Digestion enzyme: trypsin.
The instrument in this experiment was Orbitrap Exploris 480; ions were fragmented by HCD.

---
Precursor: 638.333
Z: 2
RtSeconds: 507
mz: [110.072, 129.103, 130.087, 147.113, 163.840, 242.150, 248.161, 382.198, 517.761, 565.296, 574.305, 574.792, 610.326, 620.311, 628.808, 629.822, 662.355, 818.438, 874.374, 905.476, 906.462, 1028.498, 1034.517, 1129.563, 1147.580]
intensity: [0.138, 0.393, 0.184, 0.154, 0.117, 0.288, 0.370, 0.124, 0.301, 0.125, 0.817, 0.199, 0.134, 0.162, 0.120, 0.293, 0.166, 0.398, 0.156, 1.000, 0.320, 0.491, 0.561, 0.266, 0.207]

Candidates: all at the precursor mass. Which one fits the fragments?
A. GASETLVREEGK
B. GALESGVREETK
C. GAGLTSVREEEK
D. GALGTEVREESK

B (GALESGVREETK).

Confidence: firm
Fragment matches:
y1-H2O	129.10
y1-NH3	130.09
y1	147.11
b3	242.15
y2	248.16
y9 2+	517.76
y10-H2O 2+	565.30
y10 2+	574.31
p-NH3 2+	629.82
y5	662.36
y7	818.44
y8	905.48
b10	1028.50
y9	1034.52
b11	1129.56
y10	1147.58